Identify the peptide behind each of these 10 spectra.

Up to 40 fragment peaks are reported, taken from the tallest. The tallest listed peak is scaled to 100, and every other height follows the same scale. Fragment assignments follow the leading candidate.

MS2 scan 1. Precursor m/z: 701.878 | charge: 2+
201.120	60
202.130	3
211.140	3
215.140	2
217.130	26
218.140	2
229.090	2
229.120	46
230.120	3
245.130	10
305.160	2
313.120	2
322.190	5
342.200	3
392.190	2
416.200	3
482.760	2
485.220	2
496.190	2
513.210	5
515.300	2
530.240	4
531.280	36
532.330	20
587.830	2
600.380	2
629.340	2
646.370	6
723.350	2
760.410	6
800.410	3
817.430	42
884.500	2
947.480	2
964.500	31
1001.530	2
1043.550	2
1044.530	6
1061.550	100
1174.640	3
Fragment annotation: y2 +FR (322.190), y4 +PI (532.330), y5 +N (646.370), y6 +N (760.410), y7 +G (817.430), y8 +F (964.500), y8++ (482.760), y9 +P (1061.550), y9++ (531.280), y10 +I (1174.640), y10++ (587.830), b2 +DI (229.120), b3 +I (342.200), y2-NH3 (305.160), y4-NH3 (515.300), y5-NH3 (629.340), y7-NH3 (800.410), y8-NH3 (947.480), y9-NH3 (1044.530), a2 (201.120), int. PF (245.130), int. PFGNN (530.240)
Peptide matches:
1) DIIPFGNNPIFR, very strong, 99%
Share of listed intensity explained: 85% | Residues whose order the peaks leave open: D1-I2, P9-I10, F11-R12

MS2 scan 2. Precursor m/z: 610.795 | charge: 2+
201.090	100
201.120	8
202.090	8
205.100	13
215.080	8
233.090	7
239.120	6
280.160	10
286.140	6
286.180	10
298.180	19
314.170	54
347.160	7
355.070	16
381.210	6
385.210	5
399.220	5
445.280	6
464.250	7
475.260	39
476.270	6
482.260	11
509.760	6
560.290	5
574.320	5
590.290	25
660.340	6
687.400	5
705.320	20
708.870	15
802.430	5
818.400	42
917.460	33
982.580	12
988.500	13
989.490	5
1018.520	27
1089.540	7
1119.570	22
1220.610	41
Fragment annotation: y4 (445.280), y5 +E (574.320), y6 +L (687.400), y7 +D (802.430), y8 +D (917.460), y9 +A (988.500), y10 +T (1089.540), a2 (205.100)
Peptide matches:
1) MTADDLENALK, strong, 90%
Share of listed intensity explained: 13% | Residues whose order the peaks leave open: N8-K11

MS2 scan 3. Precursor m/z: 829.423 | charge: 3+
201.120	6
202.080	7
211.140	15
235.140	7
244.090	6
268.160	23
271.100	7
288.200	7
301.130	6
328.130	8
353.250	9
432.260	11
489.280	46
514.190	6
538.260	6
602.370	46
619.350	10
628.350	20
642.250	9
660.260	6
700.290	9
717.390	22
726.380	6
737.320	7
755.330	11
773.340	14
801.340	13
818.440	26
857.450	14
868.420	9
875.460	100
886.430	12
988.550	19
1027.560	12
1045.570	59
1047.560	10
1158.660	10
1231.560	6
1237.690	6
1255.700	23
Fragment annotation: y2 +IR (288.200), y4 +GS (432.260), y5 +G (489.280), y6 +I (602.370), y7 +D (717.390), y8 +T (818.440), y9 +G (875.460), y10 +L (988.550), y11 +G (1045.570), y12 +L (1158.660), y13 +P (1255.700), y13++ (628.350), y19++ (857.450), b3 +GGS (202.080), b9 (660.260), b10 +L (773.340), b11 +I (886.430), b16 (1231.560), y11-H2O (1027.560), y13-H2O (1237.690), y13-H2O++ (619.350), b4-H2O (271.100), b5-H2O (328.130), b7-H2O (514.190), b9-H2O (642.250), b10-H2O (755.330), b11-H2O (868.420)
Peptide matches:
1) GGSSGGEGALIGSGGSPLGLGTDIGGSIR, very strong, 99%
Share of listed intensity explained: 81% | Residues whose order the peaks leave open: G1-S3, S4-A9, G12-S16, G26-S27, I28-R29

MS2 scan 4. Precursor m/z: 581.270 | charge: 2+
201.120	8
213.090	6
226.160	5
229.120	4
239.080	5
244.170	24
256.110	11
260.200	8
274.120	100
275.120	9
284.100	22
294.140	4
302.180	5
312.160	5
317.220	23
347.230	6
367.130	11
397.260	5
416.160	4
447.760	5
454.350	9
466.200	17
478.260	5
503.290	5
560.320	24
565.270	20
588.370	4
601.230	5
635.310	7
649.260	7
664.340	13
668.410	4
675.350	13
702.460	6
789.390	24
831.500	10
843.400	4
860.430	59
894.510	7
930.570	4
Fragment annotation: y2 +LK (260.200), y3 +G (317.220), y4 +W (503.290), y5 +G (560.320), y6 +D (675.350), y7 +N (789.390), y8 +A (860.430), y8-NH3 (843.400), b2-H2O (284.100), a2 (274.120), int. DGWG (416.160)
Peptide matches:
1) DWANDGWGLK, very strong, 99%
Share of listed intensity explained: 55% | Residues whose order the peaks leave open: D1-W2, L9-K10

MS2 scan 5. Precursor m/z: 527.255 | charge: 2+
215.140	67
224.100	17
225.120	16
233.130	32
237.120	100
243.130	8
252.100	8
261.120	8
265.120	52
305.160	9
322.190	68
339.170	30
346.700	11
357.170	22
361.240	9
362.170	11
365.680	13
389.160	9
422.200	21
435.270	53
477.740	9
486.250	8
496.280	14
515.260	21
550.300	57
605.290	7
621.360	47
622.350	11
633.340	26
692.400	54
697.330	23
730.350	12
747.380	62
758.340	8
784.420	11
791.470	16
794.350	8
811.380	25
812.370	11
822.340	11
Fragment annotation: y2 +FR (322.190), y3 +L (435.270), y4 +D (550.300), y5 +M[Oxidation] (697.330), y6 +N (811.380), b2 +EL (243.130), b3 +N (357.170), y2-NH3 (305.160), y6-CH4SO (747.380), y6-NH3 (794.350), b2-H2O (225.120), b3-H2O (339.170), a2 (215.140)
Peptide matches:
1) ELNM[Oxidation]DLFR, very strong, 99%
Share of listed intensity explained: 45% | Residues whose order the peaks leave open: E1-L2, F7-R8

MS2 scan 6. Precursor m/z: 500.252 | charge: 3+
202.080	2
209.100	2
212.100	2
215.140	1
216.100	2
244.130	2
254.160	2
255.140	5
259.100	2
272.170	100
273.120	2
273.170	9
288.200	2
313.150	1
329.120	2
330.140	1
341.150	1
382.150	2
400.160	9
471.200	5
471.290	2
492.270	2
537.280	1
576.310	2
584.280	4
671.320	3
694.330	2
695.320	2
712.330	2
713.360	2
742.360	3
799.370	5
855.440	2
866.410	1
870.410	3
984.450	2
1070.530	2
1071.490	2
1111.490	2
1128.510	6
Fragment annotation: y2 +PR (272.170), y5 +HFD (671.320), y6 +A (742.360), y7 +L (855.440), y9 +SQ (1070.530), b3 +VGS (244.130), y2-H2O (254.160), y2-NH3 (255.140), int. SN (202.080), int. AH (209.100), int. GSN (259.100), int. SNA (273.120), int. GSNA (330.140), int. HFD (400.160)
Peptide matches:
1) VGSNASQLAHFDPR, strong, 90%
Share of listed intensity explained: 67% | Residues whose order the peaks leave open: V1-S3, N4-A5, S6-Q7, H10-D12, P13-R14

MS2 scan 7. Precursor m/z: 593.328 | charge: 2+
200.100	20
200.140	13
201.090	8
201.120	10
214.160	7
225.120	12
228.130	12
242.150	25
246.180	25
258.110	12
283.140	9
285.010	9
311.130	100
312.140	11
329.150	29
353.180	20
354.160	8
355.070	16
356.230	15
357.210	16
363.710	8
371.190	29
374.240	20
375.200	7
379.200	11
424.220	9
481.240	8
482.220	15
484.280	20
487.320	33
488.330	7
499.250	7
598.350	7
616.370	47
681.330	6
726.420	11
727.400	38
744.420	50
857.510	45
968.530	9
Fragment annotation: y2 +VK (246.180), y3 +Q (374.240), y4 +L (487.320), y5 +E (616.370), y6 +Q (744.420), y7 +L (857.510), b2 +EA (201.090), b3 +Q (329.150), y3-H2O (356.230), y3-NH3 (357.210), y5-H2O (598.350), y6-H2O (726.420), y6-NH3 (727.400), y6-H2O++ (363.710), y8-NH3 (968.530), y8-H2O++ (484.280), b3-H2O (311.130), b4-H2O (424.220), b6-H2O (681.330), int. QL (242.150), int. QE (258.110), int. LQE-H2O (353.180), int. LQE (371.190), int. QLQE (499.250)
Peptide matches:
1) EAQLQELQVK, very strong, 99%
Share of listed intensity explained: 77% | Residues whose order the peaks leave open: E1-A2, V9-K10

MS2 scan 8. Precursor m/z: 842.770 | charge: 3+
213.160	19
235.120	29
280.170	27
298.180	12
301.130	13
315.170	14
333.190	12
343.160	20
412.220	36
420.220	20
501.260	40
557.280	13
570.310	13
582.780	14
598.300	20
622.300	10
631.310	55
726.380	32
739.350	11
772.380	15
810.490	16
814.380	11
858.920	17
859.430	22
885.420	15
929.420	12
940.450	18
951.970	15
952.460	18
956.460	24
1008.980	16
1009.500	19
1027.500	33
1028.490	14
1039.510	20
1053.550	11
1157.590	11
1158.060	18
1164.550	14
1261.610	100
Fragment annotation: y2 +WK (333.190), y3 +S (420.220), y4 +H (557.280), y6 +QE (814.380), y7 +A (885.420), y8 +A (956.460), y9 +A (1027.500), y10 +H (1164.550), y10++ (582.780), y11 +P (1261.610), y11++ (631.310), y16++ (858.920), y17++ +W (951.970), y18++ +N (1008.980), y21++ +PSI (1157.590), b2 +VI (213.160), b10 (1053.550), y9-H2O (1009.500), y11-H2O++ (622.300), int. PH (235.120), int. NW (301.130), int. GGEV (343.160), int. PSIN (412.220), int. PSINW (598.300)
Peptide matches:
1) VIPSINWGGEVIPHAAAQEHSWK, very strong, 99%
Share of listed intensity explained: 65% | Residues whose order the peaks leave open: V1-I2, P3-I5, G8-E10, V11-I12, Q18-E19, W22-K23

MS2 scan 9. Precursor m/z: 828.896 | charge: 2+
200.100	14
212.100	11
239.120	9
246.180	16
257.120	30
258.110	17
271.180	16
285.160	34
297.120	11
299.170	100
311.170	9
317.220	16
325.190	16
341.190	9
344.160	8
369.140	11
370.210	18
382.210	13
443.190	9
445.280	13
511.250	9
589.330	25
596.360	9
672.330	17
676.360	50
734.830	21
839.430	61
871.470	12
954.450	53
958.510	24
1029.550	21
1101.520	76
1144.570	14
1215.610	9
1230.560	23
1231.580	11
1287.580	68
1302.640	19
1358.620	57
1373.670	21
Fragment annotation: y2 +VK (246.180), y3 +A (317.220), y4 +Q (445.280), y6 +GS (589.330), y7 +S (676.360), y8 +Y (839.430), y9 +D (954.450), y10 +F (1101.520), y11 +E (1230.560), y12 +G (1287.580), y13 +A (1358.620), b3 +IGQ (299.170), b4 +A (370.210), y14-H2O++ (734.830), a3 (271.180), int. AGE (258.110)
Peptide matches:
1) IGQAGEFDYSGSQAVK, very strong, 99%
Share of listed intensity explained: 64% | Residues whose order the peaks leave open: I1-Q3, G11-S12, V15-K16

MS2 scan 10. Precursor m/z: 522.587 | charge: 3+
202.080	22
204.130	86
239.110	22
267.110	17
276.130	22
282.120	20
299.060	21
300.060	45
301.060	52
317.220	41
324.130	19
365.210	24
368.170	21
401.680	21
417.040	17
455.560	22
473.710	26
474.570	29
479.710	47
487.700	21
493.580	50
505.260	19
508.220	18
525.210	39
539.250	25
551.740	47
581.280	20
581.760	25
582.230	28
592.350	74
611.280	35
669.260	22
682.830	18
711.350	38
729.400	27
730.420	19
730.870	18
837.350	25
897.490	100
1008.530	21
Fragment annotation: y3 +IGK (317.220), y6 +AGF (592.350), y7 +H (729.400), y7++ (365.210), y9 +PA (897.490), y14++ (682.830), y14+++ (455.560), y15++ +G (711.350), y15+++ (474.570), y16+++ +G (493.580), b3 +SGG (202.080), b8 (669.260), b10 +PA (837.350), b11++ +H (487.700), b13++ +AG (551.740), y10-H2O (1008.530), y10-NH3++ (505.260), int. SGH (282.120), int. GHE (324.130), int. PAHAGF (581.280)
Peptide matches:
1) SGGGSGHEPAHAGFIGK, strong, 90%
Share of listed intensity explained: 52% | Residues whose order the peaks leave open: G4-E8, P9-A10, A12-G13, I15-K17

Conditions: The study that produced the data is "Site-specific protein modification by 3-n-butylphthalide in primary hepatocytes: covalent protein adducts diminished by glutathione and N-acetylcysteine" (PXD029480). This sample is of Rattus norvegicus origin. Primary rat hepatocyte proteins digested and analysed by LC-MS/MS on a Q Exactive HF-X to identify 3-OH-NBP-modified Cys, Lys and Ser sites. Digestion enzyme: trypsin. Data acquired on Q Exactive HF-X.